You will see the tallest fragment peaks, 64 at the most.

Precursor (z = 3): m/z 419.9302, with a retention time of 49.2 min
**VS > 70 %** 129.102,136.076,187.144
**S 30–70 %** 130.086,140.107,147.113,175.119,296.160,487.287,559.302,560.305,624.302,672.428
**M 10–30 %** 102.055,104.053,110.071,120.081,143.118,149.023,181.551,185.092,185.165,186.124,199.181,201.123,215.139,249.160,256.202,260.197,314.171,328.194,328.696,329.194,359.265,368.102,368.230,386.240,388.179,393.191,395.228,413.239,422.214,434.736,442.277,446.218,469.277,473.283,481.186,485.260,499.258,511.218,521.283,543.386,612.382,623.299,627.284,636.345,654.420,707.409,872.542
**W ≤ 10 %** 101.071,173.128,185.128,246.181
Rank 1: TGKVTVEK(+56.03)VIK 0.90
Modified residues: propionylation on K8
Molecular formula: C57H104N14O17
Calculated mass: 1256.7704 Da
Cleavages seen: 7 of 10
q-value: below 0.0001
Neutral mass: 1256.769 Da
Identified fragments:
ion	m/z
imm E	102.055
y1-18	129.102
y1-17	130.086
y1	147.113
y2	260.197
y3	359.265
b4-18	368.230
b4	386.240
int(VEK(+56.03)-18)	395.228
int(VEK(+56.03))	413.239
b5-18	469.277
b5	487.287
y4	543.386
y5-18	654.420
y5	672.428
y7	872.542

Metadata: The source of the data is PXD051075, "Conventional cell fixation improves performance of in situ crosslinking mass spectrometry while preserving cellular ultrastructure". Organisms in this study: Escherichia coli and Homo sapiens. Conditions of this sample: strain: A549; material: cells; treatment: no fixation; dose: 1 mM labeling reagent; time: 30 min labeling; medium: Ham's F-12K with 10% FBS. The enzyme used for digestion was trypsin. Instrument: Orbitrap Eclipse, HCD.